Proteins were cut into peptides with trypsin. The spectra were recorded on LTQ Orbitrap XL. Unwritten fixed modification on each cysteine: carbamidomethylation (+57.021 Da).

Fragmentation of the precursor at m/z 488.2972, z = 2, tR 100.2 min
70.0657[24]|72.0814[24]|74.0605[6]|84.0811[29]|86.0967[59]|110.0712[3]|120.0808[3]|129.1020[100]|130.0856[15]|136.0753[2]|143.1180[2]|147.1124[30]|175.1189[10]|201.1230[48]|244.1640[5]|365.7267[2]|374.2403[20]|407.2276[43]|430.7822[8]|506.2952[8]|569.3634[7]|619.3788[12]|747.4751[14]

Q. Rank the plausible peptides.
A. DIKLVPYK (very strong, 99%)

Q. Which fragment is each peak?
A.
70.0657	imm(P)
72.0814	imm(V)
84.0811	imm(K-NH3)
86.0967	imm(L/I)
129.1020	y1-H2O
130.0856	y1-NH3
136.0753	imm(Y)
147.1124	y1
201.1230	a2
365.7267	y6-NH3(2+)
374.2403	y6(2+)
407.2276	y3
430.7822	y7(2+)
506.2952	y4
569.3634	b5
619.3788	y5
747.4751	y6